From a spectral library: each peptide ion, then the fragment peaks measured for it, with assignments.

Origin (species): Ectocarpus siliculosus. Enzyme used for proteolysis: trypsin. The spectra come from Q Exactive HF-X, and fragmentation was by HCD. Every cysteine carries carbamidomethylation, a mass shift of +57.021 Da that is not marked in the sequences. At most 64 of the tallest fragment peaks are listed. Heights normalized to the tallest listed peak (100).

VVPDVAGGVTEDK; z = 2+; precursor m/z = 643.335
* 101.071 (8)
* 102.055 (12) [immonium E]
* 110.072 (17)
* 120.081 (20)
* 129.102 (40) [y1-H2O]
* 130.086 (14) [y1-NH3]
* 133.060 (5)
* 136.076 (26)
* 141.102 (7)
* 143.118 (9) [internal-VA-CO]
* 147.113 (26) [y1]
* 155.081 (6)
* 157.133 (10)
* 159.076 (6)
* 169.097 (7)
* 171.113 (10) [internal-VA]
* 171.149 (69) [a2]
* 173.092 (13)
* 173.128 (9) [internal-VT-CO]
* 175.119 (18)
* 185.092 (22) [internal-PD-CO]
* 187.108 (8)
* 199.144 (28) [b2]
* 200.139 (7)
* 201.087 (13)
* 201.123 (20) [internal-VT]
* 213.087 (94) [internal-PD]
* 215.138 (6)
* 218.150 (10)
* 226.117 (6)
* 228.133 (7) [internal-VAG]
* 232.140 (29)
* 234.108 (14)
* 244.166 (6)
* 258.144 (6) [internal-GVT]
* 262.139 (16) [y2]
* 283.144 (14)
* 284.158 (7)
* 294.148 (7)
* 311.138 (26)
* 312.155 (44) [internal-VPD]
* 315.130 (12)
* 355.198 (7)
* 383.191 (19) [internal-PDVA]
* 492.233 (13) [y4]
* 535.262 (6) [y11-H2O++]
* 544.267 (100) [y11++]
* 596.308 (6)
* 634.842 (10)
* 648.319 (10) [y6]
* 705.340 (50) [y7]
* 711.407 (8)
* 775.402 (18)
* 776.379 (62) [y8]
* 788.425 (7)
* 813.913 (11)
* 814.903 (6)
* 859.458 (7)
* 863.444 (7)
* 875.447 (37) [y9]
* 907.468 (7)
* 990.473 (29) [y10]
* 1054.562 (12)
* 1087.526 (45) [y11]
Estimated confidence: near certain, 99%

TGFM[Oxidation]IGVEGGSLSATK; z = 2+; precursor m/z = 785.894
* 110.072 (5)
* 111.720 (4)
* 120.081 (40) [immonium F]
* 129.103 (12) [y1-H2O]
* 130.087 (5) [y1-NH3]
* 136.076 (12)
* 147.113 (10) [y1]
* 155.081 (4) [internal-AT-H2O]
* 159.077 (7) [b2]
* 173.092 (7) [internal-AT]
* 175.120 (6)
* 201.087 (9)
* 201.123 (4) [internal-SL]
* 202.108 (4)
* 214.086 (13)
* 233.132 (17) [internal-M[Oxidation]I-CO]
* 248.161 (13) [y2]
* 261.125 (15) [internal-M[Oxidation]I]
* 288.136 (8) [b3-H2O]
* 295.111 (16) [internal-FM[Oxidation]]
* 306.145 (56) [b3]
* 318.148 (4) [internal-M[Oxidation]IG]
* 319.198 (8) [y3]
* 352.133 (11) [internal-GFM[Oxidation]]
* 361.187 (4)
* 374.205 (4)
* 380.129 (7)
* 389.179 (7)
* 392.216 (6)
* 406.230 (19) [y4]
* 435.168 (6) [b4-H2O]
* 453.180 (73) [b4]
* 455.173 (4)
* 502.267 (12) [b5-CH4SO]
* 507.240 (6)
* 519.305 (10)
* 521.245 (6)
* 538.270 (20) [a5]
* 559.289 (7) [b6-CH4SO]
* 566.264 (14) [b5]
* 605.265 (4)
* 606.332 (6)
* 623.288 (5) [b6]
* 663.373 (7) [y7]
* 691.354 (6)
* 705.375 (5)
* 720.390 (35) [y8]
* 722.365 (5)
* 744.893 (4)
* 753.893 (14) [precursor-CH4SO++]
* 758.373 (4)
* 776.879 (4)
* 805.873 (6)
* 806.371 (7)
* 831.421 (8) [y9-H2O]
* 833.444 (4)
* 849.433 (46) [y9]
* 851.425 (5)
* 948.499 (20) [y10]
* 987.519 (6) [y11-H2O]
* 1005.522 (100) [y11]
* 1100.590 (4) [y12-H2O]
* 1118.607 (36) [y12]
* 1265.646 (5) [y13]
Estimated confidence: near certain, 99%

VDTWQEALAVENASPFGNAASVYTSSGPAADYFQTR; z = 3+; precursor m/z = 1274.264
* 276.166 (13) [y2]
* 302.294 (10)
* 404.227 (17) [y3]
* 416.193 (15) [internal-TWQ]
* 470.186 (16)
* 487.227 (10) [internal-PFGNA]
* 534.755 (11) [y9++]
* 551.296 (15) [y4]
* 558.263 (14) [internal-PFGNAA]
* 583.274 (17)
* 628.277 (11)
* 645.298 (10)
* 714.359 (41) [y5]
* 715.344 (13)
* 731.292 (16)
* 759.326 (13) [b6]
* 782.366 (9) [y14++]
* 829.383 (33) [y6]
* 830.371 (38) [b7]
* 844.382 (16)
* 899.410 (9)
* 900.421 (25) [y7]
* 907.426 (9)
* 915.426 (21)
* 925.427 (11) [b8-H2O]
* 943.449 (33) [b8]
* 959.435 (10)
* 987.459 (9)
* 996.466 (14) [b9-H2O]
* 1014.487 (43) [b9]
* 1016.480 (9)
* 1042.465 (11)
* 1058.469 (13)
* 1068.512 (83) [y9]
* 1113.554 (26) [b10]
* 1114.541 (15)
* 1125.533 (94) [y10]
* 1128.521 (9)
* 1129.507 (8)
* 1145.017 (9) [y22-H2O++]
* 1145.513 (17) [y22-NH3++]
* 1154.042 (29) [y22++]
* 1155.525 (9)
* 1197.544 (8) [y23++]
* 1212.566 (56) [y11]
* 1242.591 (13) [b11]
* 1299.596 (69) [y12]
* 1301.587 (10)
* 1356.591 (9)
* 1400.646 (69) [y13]
* 1402.627 (14)
* 1427.681 (19) [b13]
* 1428.702 (16)
* 1497.697 (8) [b14-NH3]
* 1563.709 (100) [y14]
* 1635.727 (12)
* 1662.774 (19) [y15]
* 1663.753 (15)
* 1749.799 (42) [y16]
* 1751.787 (14)
* 1820.857 (21) [y17]
* 1821.830 (22)
* 1892.846 (10)
* 2307.038 (11) [y22]
Estimated confidence: near certain, 99%

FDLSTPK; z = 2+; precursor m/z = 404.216
* 70.066 (4) [immonium P]
* 72.082 (7)
* 81.071 (3)
* 84.081 (5) [immonium K-NH3]
* 86.097 (18) [immonium L/I]
* 102.092 (10)
* 120.081 (100) [immonium F]
* 123.117 (16)
* 129.103 (7) [y1-H2O]
* 130.087 (3) [y1-NH3]
* 136.076 (26)
* 143.094 (11)
* 147.113 (8) [y1]
* 159.066 (5)
* 165.108 (2)
* 175.120 (3)
* 184.134 (6)
* 191.118 (4)
* 193.138 (3)
* 201.124 (3) [internal-LS]
* 202.108 (8)
* 215.152 (3)
* 216.123 (4)
* 217.098 (11)
* 218.151 (3)
* 226.155 (5) [y2-H2O]
* 229.118 (2) [internal-DL]
* 234.178 (3)
* 235.109 (15) [a2]
* 235.145 (4)
* 244.166 (35) [y2]
* 245.174 (2)
* 256.191 (3)
* 262.139 (2)
* 263.103 (12) [b2]
* 272.169 (3)
* 283.145 (4)
* 284.188 (3)
* 284.684 (11)
* 298.141 (2)
* 299.193 (2)
* 299.527 (2)
* 302.197 (6)
* 317.881 (7)
* 318.216 (5)
* 318.549 (2)
* 332.196 (2)
* 332.556 (7)
* 332.891 (4)
* 334.728 (3)
* 345.212 (4) [y3]
* 346.223 (4)
* 356.742 (2)
* 379.199 (3)
* 384.735 (3)
* 413.759 (3)
* 414.247 (2)
* 432.246 (6) [y4]
* 485.288 (2)
* 495.256 (2)
* 496.261 (3)
* 545.331 (14) [y5]
* 643.327 (2) [y6-NH3]
* 660.358 (9) [y6]
Estimated confidence: near certain, 99%